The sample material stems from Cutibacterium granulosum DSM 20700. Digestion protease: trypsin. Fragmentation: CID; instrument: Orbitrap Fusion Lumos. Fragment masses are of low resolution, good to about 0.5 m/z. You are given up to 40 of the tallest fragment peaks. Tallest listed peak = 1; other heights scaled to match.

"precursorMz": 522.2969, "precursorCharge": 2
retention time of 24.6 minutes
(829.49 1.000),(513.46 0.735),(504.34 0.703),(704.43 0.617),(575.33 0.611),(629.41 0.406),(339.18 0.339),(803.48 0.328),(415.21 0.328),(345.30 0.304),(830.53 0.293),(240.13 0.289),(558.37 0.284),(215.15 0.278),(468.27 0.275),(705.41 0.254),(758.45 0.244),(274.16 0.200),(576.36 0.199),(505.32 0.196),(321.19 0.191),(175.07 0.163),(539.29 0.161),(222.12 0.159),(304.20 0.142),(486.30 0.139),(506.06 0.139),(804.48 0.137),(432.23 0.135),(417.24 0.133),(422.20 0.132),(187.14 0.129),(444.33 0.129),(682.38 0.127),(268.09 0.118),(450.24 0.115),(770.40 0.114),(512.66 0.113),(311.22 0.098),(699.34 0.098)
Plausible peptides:
1. LTAEANVAVR	secure, 99%
Monoisotopic mass: 1042.5771 Da
Explained intensity: 51%
Cleavages seen: 8 of 9
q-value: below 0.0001
Marked peaks: y(1) at 175.07, y(2) at 274.16, y(3) at 345.30, y(4) at 444.33, y(5) at 558.37, y(6) at 629.41, y(7) at 758.45, y(8) at 829.49, b(2) at 215.15, b(4) at 415.21, b(5) at 486.30, b(7) at 699.34, b(8) at 770.40, b(3)-H2O at 268.09, b(5)-H2O at 468.27, b(7)-NH3 at 682.38, a(2) at 187.14, parent-H2O(2+) at 513.46, y(8) iso1 at 830.53